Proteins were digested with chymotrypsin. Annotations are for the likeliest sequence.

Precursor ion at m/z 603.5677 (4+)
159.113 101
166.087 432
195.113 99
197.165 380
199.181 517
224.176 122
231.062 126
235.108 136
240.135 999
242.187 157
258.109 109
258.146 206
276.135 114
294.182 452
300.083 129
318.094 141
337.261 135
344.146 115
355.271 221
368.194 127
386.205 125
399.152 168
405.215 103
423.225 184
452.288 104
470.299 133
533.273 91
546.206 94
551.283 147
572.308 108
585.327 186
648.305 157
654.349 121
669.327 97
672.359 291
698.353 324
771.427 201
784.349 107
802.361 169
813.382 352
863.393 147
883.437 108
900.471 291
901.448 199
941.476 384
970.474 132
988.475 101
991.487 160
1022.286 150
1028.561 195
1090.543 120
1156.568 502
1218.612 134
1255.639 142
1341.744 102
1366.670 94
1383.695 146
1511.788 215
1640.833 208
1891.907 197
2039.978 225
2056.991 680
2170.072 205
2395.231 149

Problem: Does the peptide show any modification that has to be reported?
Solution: Yes, list deamidation on N4.

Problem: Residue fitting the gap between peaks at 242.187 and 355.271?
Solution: The gap is 113.084, which matches leucine or isoleucine (L/I), residue mass 113.084.

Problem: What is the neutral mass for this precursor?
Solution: Subtract 1.00728 from the m/z and multiply the result by 4: 2410.242 Da.

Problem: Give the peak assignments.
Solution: 166.087 -> y1 +F, 294.182 -> y2 +K, 423.225 -> y3 +E, 551.283 -> y4 +Q, 698.353 -> y5 +F, 813.382 -> y6 +D, 941.476 -> y7 +K, 1156.568 -> y9 +SQ, 1255.639 -> y10 +V, 1383.695 -> y11 +Q, 1511.788 -> y12 +K, 1640.833 -> y13 +E, 2056.991 -> y17, 2170.072 -> y18 +I, 242.187 -> b2 +KL, 355.271 -> b3 +I, 470.299 -> b4 +N[Deamidated], 585.327 -> b5 +D, 672.359 -> b6 +S, 771.427 -> b7 +V, 900.471 -> b8 +E, 1028.561 -> b9 +K, 405.215 -> y3-H2O, 533.273 -> y4-H2O, 1366.670 -> y11-NH3, 2039.978 -> y17-NH3, 224.176 -> b2-H2O, 337.261 -> b3-H2O, 452.288 -> b4-H2O, 654.349 -> b6-H2O, 883.437 -> b8-NH3, 231.062 -> internal N[Deamidated]D, 240.135 -> internal EK-H2O, 258.109 -> internal QE, 258.146 -> internal EK, 276.135 -> internal FQ, 300.083 -> internal N[Deamidated]DS-H2O, 318.094 -> internal N[Deamidated]DS, 344.146 -> internal IN[Deamidated]D, 368.194 -> internal EKQ-H2O, 386.205 -> internal EKQ

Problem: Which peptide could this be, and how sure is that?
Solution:
* KLIN[Deamidated]DSVEKQVSQKDFQEKF - 98%

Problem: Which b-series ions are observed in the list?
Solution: b2, b3, b4, b5, b6, b7, b8 and b9.